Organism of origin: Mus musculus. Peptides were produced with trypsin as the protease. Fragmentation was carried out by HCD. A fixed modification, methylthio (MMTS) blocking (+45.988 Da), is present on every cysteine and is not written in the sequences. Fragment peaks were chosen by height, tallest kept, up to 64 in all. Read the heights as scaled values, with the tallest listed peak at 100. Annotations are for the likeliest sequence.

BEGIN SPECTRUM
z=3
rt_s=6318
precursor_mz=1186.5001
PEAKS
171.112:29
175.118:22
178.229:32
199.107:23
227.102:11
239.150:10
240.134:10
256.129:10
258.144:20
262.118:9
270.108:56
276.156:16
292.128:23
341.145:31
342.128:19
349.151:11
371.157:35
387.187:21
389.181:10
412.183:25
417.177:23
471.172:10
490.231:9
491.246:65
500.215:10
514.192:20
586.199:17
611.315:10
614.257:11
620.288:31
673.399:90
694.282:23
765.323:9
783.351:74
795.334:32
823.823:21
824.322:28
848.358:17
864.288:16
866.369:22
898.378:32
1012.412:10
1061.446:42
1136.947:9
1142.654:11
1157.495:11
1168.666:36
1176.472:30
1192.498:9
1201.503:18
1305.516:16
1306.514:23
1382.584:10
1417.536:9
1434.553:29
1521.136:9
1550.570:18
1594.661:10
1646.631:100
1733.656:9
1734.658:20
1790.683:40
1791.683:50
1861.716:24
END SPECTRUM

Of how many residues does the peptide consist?
31 residues in total.

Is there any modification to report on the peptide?
No, none.

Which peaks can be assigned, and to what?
[(171.112, "a2"), (199.107, "b2"), (227.102, "int. PE"), (256.129, "b3"), (258.144, "y2-H2O"), (262.118, "int. FN"), (270.108, "int. PGD"), (276.156, "y2"), (292.128, "int. YQ"), (341.145, "int. PEN"), (342.128, "int. PDE"), (349.151, "int. NYA"), (371.157, "b4"), (387.187, "y3-NH3"), (412.183, "int. PENA"), (417.177, "int. PGDF"), (471.172, "int. PDEE"), (491.246, "y4"), (500.215, "b5-H2O"), (586.199, "int. PDEED"), (614.257, "b6-H2O"), (620.288, "y5"), (694.282, "int. PGDFNY"), (783.351, "y6"), (795.334, "b7"), (823.823, "y13(2+)"), (824.322, "y13(2+)+i"), (848.358, "b8-H2O"), (866.369, "b8"), (898.378, "y7"), (1012.412, "b9-NH3"), (1061.446, "y8"), (1136.947, "y20(2+)"), (1157.495, "b10"), (1176.472, "y9"), (1192.498, "y21-NH3(2+)"), (1305.516, "y10"), (1306.514, "y10+i"), (1417.536, "y11-NH3"), (1434.553, "y11"), (1646.631, "y13"), (1733.656, "y14"), (1790.683, "y15"), (1791.683, "y15+i"), (1861.716, "y16")]

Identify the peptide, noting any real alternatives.
TPGDFNYAYQKPENAAGSPDEEDYDYESQEK
Est. probability: 0.99
Could also be: none

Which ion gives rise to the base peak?
The signal at m/z 1646.631 is annotated y13: the last 13 residues (PDEEDYDYESQEK), charge 1+.

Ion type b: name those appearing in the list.
b2, b3, b4, b7, b8 and b10.

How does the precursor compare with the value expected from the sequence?
The calculated value is m/z 1186.4974, and the resulting error is +2.3 ppm.

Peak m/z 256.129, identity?
m/z 256.129 is identified as b3, representing the first 3 residues (TPG), charge 1+.